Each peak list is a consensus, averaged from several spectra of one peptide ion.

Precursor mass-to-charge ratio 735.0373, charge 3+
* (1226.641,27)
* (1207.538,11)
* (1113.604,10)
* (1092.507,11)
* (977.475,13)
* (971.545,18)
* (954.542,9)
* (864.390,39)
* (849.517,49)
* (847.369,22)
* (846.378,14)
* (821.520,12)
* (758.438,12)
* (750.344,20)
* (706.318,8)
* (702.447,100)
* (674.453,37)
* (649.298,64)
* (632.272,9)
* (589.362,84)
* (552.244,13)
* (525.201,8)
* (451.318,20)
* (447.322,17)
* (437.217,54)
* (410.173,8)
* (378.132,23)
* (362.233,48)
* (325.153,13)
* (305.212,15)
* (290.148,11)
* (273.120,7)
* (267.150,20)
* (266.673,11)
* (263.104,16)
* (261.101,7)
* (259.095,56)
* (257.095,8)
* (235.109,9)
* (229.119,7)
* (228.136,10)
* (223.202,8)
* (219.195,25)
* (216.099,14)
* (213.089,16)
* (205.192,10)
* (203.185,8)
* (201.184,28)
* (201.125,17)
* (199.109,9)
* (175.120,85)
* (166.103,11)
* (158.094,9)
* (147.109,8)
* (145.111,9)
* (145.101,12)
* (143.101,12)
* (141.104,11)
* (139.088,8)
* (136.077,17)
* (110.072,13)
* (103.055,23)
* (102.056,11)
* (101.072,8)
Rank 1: [iTRAQ8plex]-GIGGLFFDDLNTPDFDR
Estimated confidence: confident, 99%
Close rivals: none in contention
Modified residues: an iTRAQ 8-plex tag on the N-terminus
Molecular formula: C93[13C]7H147N24[15N]O31
Monoisotopic mass: 2202.0900 Da
Bonds covered: 14 of 16
Stretches of unproven order: I2-G4
What each peak is: 158.094 is y1-NH3; 175.120 is y1; 199.109 is internal TP; 201.125 is internal DL-CO; 213.089 is internal PD; 216.099 is internal NT; 228.136 is internal LN; 229.119 is internal DL; 235.109 is internal FD-CO; 263.104 is internal FD; 273.120 is y2-NH3; 290.148 is y2; 305.212 is whole tag; 325.153 is y5²⁺; 362.233 is b1; 378.132 is internal FDD; 410.173 is internal FFD; 437.217 is y3; 447.322 is a2; 525.201 is internal FFDD; 552.244 is y4; 589.362 is b4; 632.272 is y5-NH3; 649.298 is y5; 674.453 is a5; 702.447 is b5; 750.344 is y6; 821.520 is a6; 846.378 is y7-H2O; 847.369 is y7-NH3; 849.517 is b6; 864.390 is y7; 977.475 is y8; 1092.507 is y9; 1207.538 is y10; 1226.641 is b9

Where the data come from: The sample was sourced from Escherichia coli. Precursor fragmentation: HCD.